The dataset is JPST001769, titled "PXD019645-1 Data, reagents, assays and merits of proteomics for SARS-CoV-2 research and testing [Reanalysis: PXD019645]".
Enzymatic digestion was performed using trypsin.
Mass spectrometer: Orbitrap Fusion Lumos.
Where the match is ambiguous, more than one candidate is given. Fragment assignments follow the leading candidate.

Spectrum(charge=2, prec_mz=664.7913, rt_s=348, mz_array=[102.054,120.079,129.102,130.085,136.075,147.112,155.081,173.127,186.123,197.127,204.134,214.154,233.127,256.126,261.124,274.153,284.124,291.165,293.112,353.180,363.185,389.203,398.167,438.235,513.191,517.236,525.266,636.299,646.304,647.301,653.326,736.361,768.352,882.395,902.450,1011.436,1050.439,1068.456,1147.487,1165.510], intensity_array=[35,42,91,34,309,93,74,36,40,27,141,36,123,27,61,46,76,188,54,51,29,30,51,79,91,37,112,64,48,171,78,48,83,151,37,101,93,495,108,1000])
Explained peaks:
y1 +K 147.112
y2 +G 204.134
y3 +S 291.165
y4 +F 438.235
y5 +S 525.266
y6 +Q 653.326
y7 +D 768.352
y8 +N 882.395
y9 +E 1011.436
y10 +G 1068.456
y11 +P 1165.510
b2 +YP 261.124
y1-H2O 129.102
y1-NH3 130.085
y2-H2O 186.123
y6-NH3 636.299
y10-H2O 1050.439
a2 233.127
PG internal 155.081
PGE internal 284.124
PGEN internal 398.167
PGEND internal 513.191
Imm-E 102.054
Imm-F 120.079
Imm-Y 136.075
Peptide candidates:
* YPGENDQSFSGK - 0.99
PTMs: none; Elemental formula: C57H81N15O22; Calculated mass: 1327.5681 Da; Precursor error: -0.0 ppm; Share of listed intensity explained: 83%; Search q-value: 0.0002; Measured neutral mass: 1327.568 Da; Stretches of unproven order: none